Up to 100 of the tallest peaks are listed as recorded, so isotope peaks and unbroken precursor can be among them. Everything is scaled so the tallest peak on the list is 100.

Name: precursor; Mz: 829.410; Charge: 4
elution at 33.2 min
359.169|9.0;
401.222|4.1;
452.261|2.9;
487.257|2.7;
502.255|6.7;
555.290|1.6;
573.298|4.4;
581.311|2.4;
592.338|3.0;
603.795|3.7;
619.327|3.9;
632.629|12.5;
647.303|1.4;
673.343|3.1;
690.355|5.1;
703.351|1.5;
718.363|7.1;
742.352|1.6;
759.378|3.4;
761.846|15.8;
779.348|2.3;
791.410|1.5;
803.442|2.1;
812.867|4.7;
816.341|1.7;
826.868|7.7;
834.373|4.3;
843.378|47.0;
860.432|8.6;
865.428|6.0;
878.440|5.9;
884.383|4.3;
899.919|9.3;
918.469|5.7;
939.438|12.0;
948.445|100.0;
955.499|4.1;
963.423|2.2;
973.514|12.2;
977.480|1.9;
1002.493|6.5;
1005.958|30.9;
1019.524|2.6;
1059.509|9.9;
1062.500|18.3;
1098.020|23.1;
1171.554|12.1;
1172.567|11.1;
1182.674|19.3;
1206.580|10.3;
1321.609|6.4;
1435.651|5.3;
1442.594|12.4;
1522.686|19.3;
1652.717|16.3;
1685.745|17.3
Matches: {"TLWTPFNLFAIDPIYSNDFGHFHEAHPK": 0.99}
Theoretical neutral mass: 3313.5985 Da | Explained intensity: 76% | Bond coverage: 19 of 27 | Observed mass: 3313.611 Da
Interpreted peaks:
- 359.17: PFN internal
- 401.22: b3
- 452.26: y4
- 581.31: y5
- 603.80: y10^2
- 619.33: PFNLF internal
- 632.63: y16^3
- 718.36: y6
- 761.85: y13^2
- 834.37: y14-H2O^2
- 843.38: y14^2
- 860.43: b7
- 865.43: y7
- 899.92: y15^2
- 939.44: y16-H2O^2
- 948.45: y16^2
- 955.50: b8-H2O
- 973.51: b8
- 1002.49: y8
- 1005.96: y17^2
- 1059.51: y9
- 1062.50: y18^2
- 1098.02: y19^2
- 1171.55: y20^2
- 1206.58: y10
- 1321.61: y11
- 1435.65: y12
- 1522.69: y13
- 1685.75: y14

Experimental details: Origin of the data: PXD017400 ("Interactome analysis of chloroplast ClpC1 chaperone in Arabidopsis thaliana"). Sample: Arabidopsis thaliana. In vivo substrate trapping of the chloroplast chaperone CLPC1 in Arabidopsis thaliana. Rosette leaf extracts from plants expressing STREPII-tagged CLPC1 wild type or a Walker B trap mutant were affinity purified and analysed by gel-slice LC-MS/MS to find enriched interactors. Sample details: material: rosette leaf, StrepTactin affinity eluate. Protease: trypsin. Mass spectrometer used: Q Exactive.